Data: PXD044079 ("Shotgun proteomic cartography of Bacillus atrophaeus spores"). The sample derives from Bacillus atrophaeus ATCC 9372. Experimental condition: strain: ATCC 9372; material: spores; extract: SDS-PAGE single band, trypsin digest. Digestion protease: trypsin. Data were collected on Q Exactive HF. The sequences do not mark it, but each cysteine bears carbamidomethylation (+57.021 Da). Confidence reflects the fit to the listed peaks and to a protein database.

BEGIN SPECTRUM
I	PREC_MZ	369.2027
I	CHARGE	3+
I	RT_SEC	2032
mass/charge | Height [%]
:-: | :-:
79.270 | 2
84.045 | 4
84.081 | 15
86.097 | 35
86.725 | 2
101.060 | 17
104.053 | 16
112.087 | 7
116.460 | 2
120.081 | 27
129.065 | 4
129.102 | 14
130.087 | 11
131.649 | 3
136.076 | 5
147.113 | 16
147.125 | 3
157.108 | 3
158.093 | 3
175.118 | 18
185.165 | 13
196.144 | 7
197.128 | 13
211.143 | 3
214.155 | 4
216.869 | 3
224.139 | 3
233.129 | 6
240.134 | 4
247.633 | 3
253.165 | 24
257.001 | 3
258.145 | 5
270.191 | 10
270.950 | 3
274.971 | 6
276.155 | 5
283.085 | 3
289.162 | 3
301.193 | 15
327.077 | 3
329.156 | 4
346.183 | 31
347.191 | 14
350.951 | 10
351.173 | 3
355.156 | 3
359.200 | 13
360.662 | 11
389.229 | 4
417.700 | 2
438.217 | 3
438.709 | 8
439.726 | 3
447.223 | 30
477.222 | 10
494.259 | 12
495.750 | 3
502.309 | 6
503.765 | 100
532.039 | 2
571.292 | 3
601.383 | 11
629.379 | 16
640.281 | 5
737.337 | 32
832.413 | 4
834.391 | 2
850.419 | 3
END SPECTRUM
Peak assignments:
175.118  y1
289.162  y2
346.183  y3
477.222  y4
640.281  y5
737.337  y6
447.223  y7++
503.765  y8++
629.379  b5
157.108  y1-H2O
158.093  y1-NH3
329.156  y3-NH3
360.662  y6-NH3++
438.709  y7-NH3++
185.165  a2
601.383  a5
270.191  LR internal
86.097  imm. L/I
104.053  imm. M
112.087  imm. R-NH3
136.076  imm. Y
Peptide: VLRPYMGNR - confident
Elemental formula: C48H80N16O12S
Explained intensity: 54%
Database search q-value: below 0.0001
Measured neutral mass: 1104.586 Da
Order not fixed by the main ion series: none